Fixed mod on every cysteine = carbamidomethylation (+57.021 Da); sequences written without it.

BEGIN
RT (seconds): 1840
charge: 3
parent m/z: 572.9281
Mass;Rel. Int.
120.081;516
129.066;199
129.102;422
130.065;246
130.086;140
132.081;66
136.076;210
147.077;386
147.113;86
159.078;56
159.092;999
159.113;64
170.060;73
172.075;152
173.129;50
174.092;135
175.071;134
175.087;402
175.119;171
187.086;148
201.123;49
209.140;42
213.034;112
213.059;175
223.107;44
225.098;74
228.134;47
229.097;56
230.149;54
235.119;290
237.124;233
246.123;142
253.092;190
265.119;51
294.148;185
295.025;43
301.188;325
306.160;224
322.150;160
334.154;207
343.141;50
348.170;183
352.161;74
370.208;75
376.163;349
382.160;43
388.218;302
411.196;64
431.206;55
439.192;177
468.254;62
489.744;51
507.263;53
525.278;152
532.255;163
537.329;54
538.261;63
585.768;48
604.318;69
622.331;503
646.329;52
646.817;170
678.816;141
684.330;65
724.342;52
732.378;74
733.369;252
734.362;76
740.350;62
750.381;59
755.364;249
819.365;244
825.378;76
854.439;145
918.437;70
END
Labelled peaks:
y1 +K 147.113
y2 +M[Oxidation] 294.148
y3 +H 431.206
y4 +T 532.255
y7 +ATD 819.365
y8 +V 918.437
y10++ +DH 585.768
y12++ +SV 678.816
b2 +SS 175.071
y1-H2O 129.102
y1-NH3 130.086
y2-CH4SO 230.149
y4-CH4SO 468.254
y6-CH4SO 684.330
y7-CH4SO 755.364
y8-CH4SO 854.439
y12-CH4SO++ 646.817
b3-H2O 343.141
a2 147.077
int. VDH 352.161
int. SVDH 439.192
Imm-W 159.092
Peptide matches:
#1 SSWSVDHVATDTHM[Oxidation]K: firm
Monoisotopic mass: 1715.7573 Da
Explained intensity: 35%
Bonds covered: 9 of 14
From protein: VWFD domain-containing protein (DPMN_105036, A0A9D4H8U5)
Organism: Dreissena polymorpha
Order not shown by the fragments: S4-V5, D6-H7, A9-D11

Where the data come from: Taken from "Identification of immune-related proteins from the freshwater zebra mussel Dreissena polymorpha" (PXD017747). The material is from Dreissena polymorpha. The protease used was trypsin. Instrument used: Q Exactive HF.